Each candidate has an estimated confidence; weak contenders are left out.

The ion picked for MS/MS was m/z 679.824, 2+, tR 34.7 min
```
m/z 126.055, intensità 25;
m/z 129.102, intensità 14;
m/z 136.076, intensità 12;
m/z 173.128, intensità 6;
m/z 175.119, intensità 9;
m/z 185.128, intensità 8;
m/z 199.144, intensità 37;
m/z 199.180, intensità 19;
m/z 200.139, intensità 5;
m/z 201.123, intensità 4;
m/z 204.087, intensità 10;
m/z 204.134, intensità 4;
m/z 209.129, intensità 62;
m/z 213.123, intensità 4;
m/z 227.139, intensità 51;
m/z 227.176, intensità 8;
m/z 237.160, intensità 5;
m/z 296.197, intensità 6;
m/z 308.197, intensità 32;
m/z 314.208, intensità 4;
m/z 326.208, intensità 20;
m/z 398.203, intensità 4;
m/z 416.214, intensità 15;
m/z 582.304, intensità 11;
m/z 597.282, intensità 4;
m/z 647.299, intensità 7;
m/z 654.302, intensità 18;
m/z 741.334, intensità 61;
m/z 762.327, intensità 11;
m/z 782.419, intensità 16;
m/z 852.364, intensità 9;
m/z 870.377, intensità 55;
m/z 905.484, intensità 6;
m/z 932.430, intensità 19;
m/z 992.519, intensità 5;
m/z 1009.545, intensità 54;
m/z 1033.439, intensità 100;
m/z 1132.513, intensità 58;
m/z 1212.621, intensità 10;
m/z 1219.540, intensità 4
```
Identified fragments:
- 1033.44: y8
- 209.13: b2-H2O
- 741.33: y6
- 1132.51: y9
- 870.38: y7
- 227.14: b2
- 199.14: a2
- 308.20: b3-H2O
- 326.21: b3
- 654.30: y5
- 136.08: Y immonium
- 175.12: y1
- 852.36: y7-H2O
- 1219.54: y10
- 597.28: y4
Hits:
1. (+26)-LSVYESGYQMR (fairly confident)
Mods: an acetaldehyde adduct on the N-terminus; Monoisotopic mass: 1357.6336 Da; Explained intensity: 65%; Bond coverage: 8 of 10; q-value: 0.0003; Observed mass: 1357.633 Da

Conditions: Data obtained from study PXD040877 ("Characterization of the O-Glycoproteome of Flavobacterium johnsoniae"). The analysed material came from Flavobacterium johnsoniae UW101. Experimental condition: strain: UW101; extract: SDS-PAGE gel bands, trypsin digest. The sample was digested using trypsin. Instrument for these spectra: Orbitrap Fusion Lumos.